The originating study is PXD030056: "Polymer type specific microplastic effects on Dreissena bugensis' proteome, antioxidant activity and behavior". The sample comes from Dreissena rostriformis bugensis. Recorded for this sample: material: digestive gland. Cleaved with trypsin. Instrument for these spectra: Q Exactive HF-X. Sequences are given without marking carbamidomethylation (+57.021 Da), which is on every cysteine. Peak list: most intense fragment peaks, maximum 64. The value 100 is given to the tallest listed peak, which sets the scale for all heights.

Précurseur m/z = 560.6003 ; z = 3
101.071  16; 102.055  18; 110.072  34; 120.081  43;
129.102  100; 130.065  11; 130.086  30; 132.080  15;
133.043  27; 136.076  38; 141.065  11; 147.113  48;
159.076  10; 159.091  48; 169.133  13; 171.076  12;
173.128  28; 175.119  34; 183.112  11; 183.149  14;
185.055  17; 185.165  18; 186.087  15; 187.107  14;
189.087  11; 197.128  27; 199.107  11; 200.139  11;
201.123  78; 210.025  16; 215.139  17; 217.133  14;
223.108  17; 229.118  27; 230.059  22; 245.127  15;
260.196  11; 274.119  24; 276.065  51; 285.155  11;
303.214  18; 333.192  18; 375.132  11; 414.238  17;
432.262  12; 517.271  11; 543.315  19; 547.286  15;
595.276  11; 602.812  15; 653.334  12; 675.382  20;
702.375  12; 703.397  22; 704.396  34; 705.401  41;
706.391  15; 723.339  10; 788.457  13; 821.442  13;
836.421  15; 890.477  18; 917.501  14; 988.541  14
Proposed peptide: CDVTSEAEIKDVWK [firm]
Chemical formula: C72H114N18O26S | Theoretical neutral mass: 1678.7872 Da | Share of listed intensity explained: 34% | Bonds covered: 11 of 13 | Source protein: 15-hydroxyprostaglandin dehydrogenase [NAD(+)] (DPMN_112901, A0A9D4KH61) | Location: 63-76 | Stretches of unproven order: C1-D2, S5-E6
What each peak is: 147.11 y1 | 333.19 y2 | 432.26 y3 | 547.29 y4 | 675.38 y5 | 788.46 y6 | 917.50 y7 | 988.54 y8 | 602.81 y10++ | 653.33 y11++ | 276.07 b2 | 375.13 b3 | 129.10 y1-H2O | 130.09 y1-NH3 | 133.04 a1 | 102.06 imm. E | 159.09 imm. W